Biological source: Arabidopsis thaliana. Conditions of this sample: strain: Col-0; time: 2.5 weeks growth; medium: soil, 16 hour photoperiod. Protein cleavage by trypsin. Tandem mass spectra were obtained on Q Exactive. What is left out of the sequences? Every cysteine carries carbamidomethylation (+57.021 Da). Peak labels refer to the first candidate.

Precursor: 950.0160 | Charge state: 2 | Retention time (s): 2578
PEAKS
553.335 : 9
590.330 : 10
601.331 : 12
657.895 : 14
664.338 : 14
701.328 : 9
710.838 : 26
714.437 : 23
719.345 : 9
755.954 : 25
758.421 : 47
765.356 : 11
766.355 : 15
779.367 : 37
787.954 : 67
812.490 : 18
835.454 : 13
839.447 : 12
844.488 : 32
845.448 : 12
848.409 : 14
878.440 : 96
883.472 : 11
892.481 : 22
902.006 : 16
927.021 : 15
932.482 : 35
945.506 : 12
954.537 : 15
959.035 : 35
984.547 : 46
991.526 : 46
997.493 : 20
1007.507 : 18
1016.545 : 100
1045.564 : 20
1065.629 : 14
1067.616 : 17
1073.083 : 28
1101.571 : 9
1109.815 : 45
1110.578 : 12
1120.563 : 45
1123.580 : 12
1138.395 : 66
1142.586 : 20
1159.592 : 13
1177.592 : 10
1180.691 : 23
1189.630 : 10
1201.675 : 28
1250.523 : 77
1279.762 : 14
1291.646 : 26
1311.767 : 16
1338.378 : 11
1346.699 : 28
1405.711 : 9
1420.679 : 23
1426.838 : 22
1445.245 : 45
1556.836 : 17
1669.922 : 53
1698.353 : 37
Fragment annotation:
553.335  y5
701.328  b8-H2O
719.345  b8
835.454  b17^2
883.472  b18-H2O^2
892.481  b18^2
945.506  b10
954.537  y9
1067.616  y10
1180.691  y11
1279.762  y12
1346.699  b14
1426.838  y13
1556.836  b16
1669.922  b17
Candidate: GDGGSVFVLIKEGSPLLNP
P(correct): 0.99
Mods: none
Monoisotopic mass: 1898.0149 Da
Error: +1.3 ppm
Explained intensity: 17%
Measured neutral mass: 1898.017 Da
Order not fixed by the main ion series: G1-V6, K11-S14, P15-L16